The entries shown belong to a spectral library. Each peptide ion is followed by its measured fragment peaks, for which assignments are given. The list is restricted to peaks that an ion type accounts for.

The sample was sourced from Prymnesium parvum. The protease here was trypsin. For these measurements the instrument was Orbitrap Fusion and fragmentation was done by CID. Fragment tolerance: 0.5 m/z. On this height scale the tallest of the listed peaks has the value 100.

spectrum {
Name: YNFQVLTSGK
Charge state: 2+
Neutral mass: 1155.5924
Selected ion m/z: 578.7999
204.16;3% = y2
250.15;3% = a2
261.17;14% = b2-NH3
278.14;58% = b2
291.12;21% = y3
374.14;2% = y4-H2O
392.25;52% = y4
393.15;4% = y4 isotope
397.18;2% = a3
425.14;18% = b3
426.18;3% = b3 isotope
505.31;38% = y5
506.30;6% = y5 isotope
536.22;10% = b4-NH3
537.22;2% = b4-NH3 isotope
553.33;11% = b4
554.33;2% = b4 isotope
570.24;35% = prec-H2O(2+)
604.39;35% = y6
605.33;9% = y6 isotope
635.30;9% = b5-NH3
636.27;4% = b5-NH3 isotope
652.29;14% = b5
653.32;4% = b5 isotope
732.47;35% = y7
733.36;8% = y7 isotope
748.40;11% = b6-NH3
749.43;5% = b6-NH3 isotope
765.43;17% = b6
766.40;6% = b6 isotope
848.44;5% = b7-H2O
849.42;6% = b7-NH3
866.37;7% = b7
879.53;100% = y8
880.49;39% = y8 isotope
993.61;7% = y9
994.58;4% = y9 isotope
}
Chance of being right: 99%

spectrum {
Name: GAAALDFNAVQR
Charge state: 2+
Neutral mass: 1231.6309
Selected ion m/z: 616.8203
200.17;7% = b3
271.16;24% = b4
303.19;22% = y2
356.23;22% = a5
384.26;36% = b5
402.31;28% = y3
473.31;32% = y4
481.32;7% = b6-H2O
499.24;20% = b6
517.30;9% = y9(2+)
552.79;23% = y10(2+)
587.40;30% = y5
607.84;66% = prec-H2O(2+)
646.33;19% = b7
647.37;8% = b7 isotope
734.39;44% = y6
760.46;28% = b8
831.44;17% = b9
849.45;100% = y7
930.51;21% = b10
962.53;48% = y8
1058.52;25% = b11
}
Chance of being right: 99%

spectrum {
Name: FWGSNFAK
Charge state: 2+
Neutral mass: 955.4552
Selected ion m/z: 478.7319
147.15;2% = y1
306.18;25% = a2
334.19;60% = b2
391.23;2% = b3
469.75;7% = prec-H2O(2+)
566.37;2% = y5
623.45;100% = y6
624.33;35% = y6 isotope
809.44;5% = y7
810.42;4% = b7
}
Chance of being right: 95%